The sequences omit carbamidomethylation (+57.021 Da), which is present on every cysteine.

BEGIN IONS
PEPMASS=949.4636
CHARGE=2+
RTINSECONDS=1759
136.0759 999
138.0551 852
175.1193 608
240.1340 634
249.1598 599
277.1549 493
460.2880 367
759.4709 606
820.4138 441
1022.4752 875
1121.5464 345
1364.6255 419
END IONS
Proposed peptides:
#1 LYEKDQVSDASSDLTAR, probability 90%
Molecular formula: C79H128N22O32
Calculated mass: 1896.9065 Da
Precursor mass error: +3.2 ppm
Cleavages seen: 7 of 16
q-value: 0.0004
Source protein: Pantetheinase (VNN1, F6Z129)
Residues whose order the peaks leave open: L1-Y2, E3-K4, D5-Q6, S8-D9, A10-D13, L14-A16
Interpreted peaks:
- 175.1193: y1
- 460.2880: y4
- 820.4138: y8
- 1022.4752: y10
- 1121.5464: y11
- 1364.6255: y13
- 277.1549: b2
- 249.1598: a2
- 136.0759: immonium Y

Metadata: The sample derives from Equus caballus. The proteins were cleaved with trypsin. Spectrometer: Q Exactive.